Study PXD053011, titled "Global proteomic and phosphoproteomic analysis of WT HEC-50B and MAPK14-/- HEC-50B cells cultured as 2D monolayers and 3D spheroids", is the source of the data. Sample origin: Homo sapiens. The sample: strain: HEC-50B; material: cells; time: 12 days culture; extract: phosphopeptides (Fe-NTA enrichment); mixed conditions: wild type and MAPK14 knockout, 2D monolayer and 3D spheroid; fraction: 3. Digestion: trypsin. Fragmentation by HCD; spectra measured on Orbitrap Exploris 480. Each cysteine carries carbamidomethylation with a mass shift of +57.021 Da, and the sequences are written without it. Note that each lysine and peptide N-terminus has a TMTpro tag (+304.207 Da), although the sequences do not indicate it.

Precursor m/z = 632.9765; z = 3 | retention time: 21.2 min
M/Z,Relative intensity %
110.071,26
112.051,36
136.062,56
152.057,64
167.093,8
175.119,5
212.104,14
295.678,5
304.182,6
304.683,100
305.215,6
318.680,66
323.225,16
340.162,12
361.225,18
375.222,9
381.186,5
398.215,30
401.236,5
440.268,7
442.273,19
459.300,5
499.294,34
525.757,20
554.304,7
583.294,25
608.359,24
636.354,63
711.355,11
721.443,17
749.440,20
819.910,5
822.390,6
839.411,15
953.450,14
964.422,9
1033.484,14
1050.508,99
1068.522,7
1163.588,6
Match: HGHIPNQQGQPGS[Phospho]R (prob. 0.99)
Elemental formula: C70[13C]7H123N26[15N]2O26P; Calculated monoisotopic mass: 1895.9076 Da; Matched intensity: 58%; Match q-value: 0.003; Precursor neutral mass: 1895.908 Da; Cleavage: one end was not made by the enzyme; Residues the ladder does not order: P5-S13
Fragment annotation: 110.071 (imm. H); 175.119 (y1); 212.104 (internal PN); 305.215 (cleaved tag); 318.680 (b3^2); 340.162 (internal PNQ); 375.222 (b4^2); 398.215 (y4-H3PO4); 442.273 (b1); 499.294 (b2); 525.757 (y10-H3PO4^2); 583.294 (y6-H3PO4); 608.359 (a3); 636.354 (b3); 711.355 (y7-H3PO4); 721.443 (a4); 749.440 (b4); 839.411 (y8-H3PO4); 953.450 (y9-H3PO4); 1050.508 (y10-H3PO4); 1163.588 (y11-H3PO4)